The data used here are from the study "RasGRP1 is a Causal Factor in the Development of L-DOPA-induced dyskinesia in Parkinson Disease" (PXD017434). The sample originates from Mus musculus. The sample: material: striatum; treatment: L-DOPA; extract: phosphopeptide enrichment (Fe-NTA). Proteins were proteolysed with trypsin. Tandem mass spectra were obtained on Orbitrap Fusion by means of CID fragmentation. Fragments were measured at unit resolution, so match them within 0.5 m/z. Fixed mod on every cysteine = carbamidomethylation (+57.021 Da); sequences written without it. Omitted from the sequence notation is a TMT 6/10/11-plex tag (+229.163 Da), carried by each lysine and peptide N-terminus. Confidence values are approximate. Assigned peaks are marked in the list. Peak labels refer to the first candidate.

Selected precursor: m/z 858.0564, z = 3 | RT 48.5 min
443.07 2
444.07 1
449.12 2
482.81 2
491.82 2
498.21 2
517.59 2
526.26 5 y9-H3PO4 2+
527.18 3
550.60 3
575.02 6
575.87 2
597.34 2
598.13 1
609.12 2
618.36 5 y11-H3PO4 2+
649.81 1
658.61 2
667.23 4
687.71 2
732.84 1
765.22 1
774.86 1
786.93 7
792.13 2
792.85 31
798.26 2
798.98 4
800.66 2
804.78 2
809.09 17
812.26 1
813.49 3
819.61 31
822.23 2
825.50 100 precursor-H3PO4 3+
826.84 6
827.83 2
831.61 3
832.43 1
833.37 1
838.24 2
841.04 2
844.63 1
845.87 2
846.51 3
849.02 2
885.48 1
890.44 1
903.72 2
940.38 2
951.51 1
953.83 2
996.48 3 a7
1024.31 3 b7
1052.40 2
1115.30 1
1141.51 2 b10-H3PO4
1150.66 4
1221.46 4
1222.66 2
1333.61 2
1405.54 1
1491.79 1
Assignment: AQS(ph)VSLEGSAPSPS(ph)PTHTHHR 0.80; or AQSVS(ph)LEGSAPSPS(ph)PTHTHHR 0.10
Localization is not certain.
Protein match: RAS guanyl-releasing protein 2 (Rasgrp2, Q9QUG9) | Observed mass: 2571.147 Da